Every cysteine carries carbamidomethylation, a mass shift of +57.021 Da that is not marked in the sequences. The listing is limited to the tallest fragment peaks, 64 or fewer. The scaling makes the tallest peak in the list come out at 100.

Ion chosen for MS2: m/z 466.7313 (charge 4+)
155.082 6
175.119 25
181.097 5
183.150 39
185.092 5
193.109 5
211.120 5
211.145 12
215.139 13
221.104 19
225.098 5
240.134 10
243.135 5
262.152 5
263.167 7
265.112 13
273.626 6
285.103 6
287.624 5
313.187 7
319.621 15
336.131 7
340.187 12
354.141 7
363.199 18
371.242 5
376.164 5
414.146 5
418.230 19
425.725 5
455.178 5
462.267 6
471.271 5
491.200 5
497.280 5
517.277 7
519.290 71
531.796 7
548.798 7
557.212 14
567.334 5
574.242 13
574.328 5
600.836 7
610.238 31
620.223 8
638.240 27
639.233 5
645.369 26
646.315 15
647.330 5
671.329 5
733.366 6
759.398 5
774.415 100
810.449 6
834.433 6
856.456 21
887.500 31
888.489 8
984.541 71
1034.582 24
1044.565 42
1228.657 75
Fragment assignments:
mz,ion
418.230,y4
574.328,y5
645.369,y6
774.415,y7
887.500,y8
984.541,y9
285.103,b2
414.146,b3
638.240,b5
319.621,b5++
376.164,b6++
221.104,b2-CH4SO
574.242,b5-CH4SO
620.223,b5-H2O
610.238,a5
336.131,int HES-H2O
340.187,int LEP
354.141,int HES
491.200,int HESH
Putative IDs: {"M[Oxidation]HESHLEPIEARPSSK": "98%"}
Modifications: oxidation on M1
Elemental formula: C78H126N24O27S
Monoisotopic mass: 1862.8945 Da
Precursor error: +0.9 ppm
Share of listed intensity explained: 42%
Cleavages seen: 10 of 15
Residues whose order the peaks leave open: M1-H2, S4-H5, P13-K16

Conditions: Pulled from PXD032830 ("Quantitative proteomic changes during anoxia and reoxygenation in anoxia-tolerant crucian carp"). Conditions of this sample: organism: Carassius carassius. Proteolysis: trypsin. Which instrument? Q Exactive.